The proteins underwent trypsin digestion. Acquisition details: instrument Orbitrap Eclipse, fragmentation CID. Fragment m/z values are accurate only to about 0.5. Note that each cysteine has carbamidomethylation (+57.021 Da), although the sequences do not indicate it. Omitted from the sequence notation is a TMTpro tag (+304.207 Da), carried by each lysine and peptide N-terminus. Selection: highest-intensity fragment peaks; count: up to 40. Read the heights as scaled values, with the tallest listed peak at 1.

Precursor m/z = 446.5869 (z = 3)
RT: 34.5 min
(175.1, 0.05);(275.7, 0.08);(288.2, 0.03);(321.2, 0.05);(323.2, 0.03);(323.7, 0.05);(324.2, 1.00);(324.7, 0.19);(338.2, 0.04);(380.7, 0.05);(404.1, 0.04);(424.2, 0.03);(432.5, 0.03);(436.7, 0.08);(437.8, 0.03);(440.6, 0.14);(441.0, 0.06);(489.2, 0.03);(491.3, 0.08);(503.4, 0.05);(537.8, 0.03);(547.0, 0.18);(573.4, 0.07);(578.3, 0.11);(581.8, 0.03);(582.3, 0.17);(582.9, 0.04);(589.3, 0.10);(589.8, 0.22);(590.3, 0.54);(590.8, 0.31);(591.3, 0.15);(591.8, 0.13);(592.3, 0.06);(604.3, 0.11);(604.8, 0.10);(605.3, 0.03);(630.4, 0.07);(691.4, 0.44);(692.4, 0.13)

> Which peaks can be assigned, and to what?
b3++ at 324.2; y7 at 691.4; b8++ at 547.0; b9++ at 582.3; precursor-H2O+++ at 440.6; y7 isotope at 692.4; y6 at 578.3; y5 at 491.3; b3-NH3 at 630.4; b7++ at 503.4; y1 at 175.1

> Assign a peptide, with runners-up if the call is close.
1. RADLSSASAR - 0.99